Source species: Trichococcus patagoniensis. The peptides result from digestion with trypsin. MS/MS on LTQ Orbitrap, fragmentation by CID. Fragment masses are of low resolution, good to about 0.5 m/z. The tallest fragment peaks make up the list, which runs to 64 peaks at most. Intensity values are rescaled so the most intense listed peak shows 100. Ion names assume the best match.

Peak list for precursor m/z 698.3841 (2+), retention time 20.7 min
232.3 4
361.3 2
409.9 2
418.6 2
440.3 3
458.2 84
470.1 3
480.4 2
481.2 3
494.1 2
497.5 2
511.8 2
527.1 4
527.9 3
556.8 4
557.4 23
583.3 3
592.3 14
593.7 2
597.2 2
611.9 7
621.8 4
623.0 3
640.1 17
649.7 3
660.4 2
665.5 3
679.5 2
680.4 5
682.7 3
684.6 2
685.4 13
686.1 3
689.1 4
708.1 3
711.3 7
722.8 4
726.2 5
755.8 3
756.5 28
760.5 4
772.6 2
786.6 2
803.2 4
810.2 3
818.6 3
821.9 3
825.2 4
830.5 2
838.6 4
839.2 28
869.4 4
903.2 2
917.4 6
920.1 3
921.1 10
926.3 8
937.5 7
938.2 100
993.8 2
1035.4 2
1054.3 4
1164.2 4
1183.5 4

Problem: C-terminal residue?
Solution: R = arginine.

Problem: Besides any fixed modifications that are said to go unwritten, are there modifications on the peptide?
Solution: No modifications to list.

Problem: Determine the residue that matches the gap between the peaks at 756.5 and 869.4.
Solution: The gap equals 112.9 and corresponds to leucine or isoleucine (L/I), which has a residue mass of 113.1.

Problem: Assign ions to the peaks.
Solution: 458.2 (y4), 557.4 (y5 +V), 685.4 (y6 +Q), 756.5 (y7 +A), 869.4 (y8 +I), 926.3 (y9 +G), 1054.3 (y10 +Q), 1183.5 (y11 +E), 592.3 (y11 2+), 470.1 (b4), 527.1 (b5 +G), 640.1 (b6 +I), 711.3 (b7 +A), 839.2 (b8 +Q), 938.2 (b9 +V), 1035.4 (b10 +P)

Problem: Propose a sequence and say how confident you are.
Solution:
1) IVEQGIAQVPEGR (99%)

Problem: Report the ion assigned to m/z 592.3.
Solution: The signal at m/z 592.3 is annotated y11 2+: the last 11 residues (EQGIAQVPEGR), charge 2+.

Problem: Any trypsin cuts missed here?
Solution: The peptide contains none.

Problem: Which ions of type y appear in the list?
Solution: y4, y5, y6, y7, y8, y9, y10 and y11.

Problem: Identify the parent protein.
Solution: Amino acid/amide ABC transporter ATP-binding protein 2 (HAAT family) (C8U37_106105, A0A2T5IMB4), residues 73 to 85.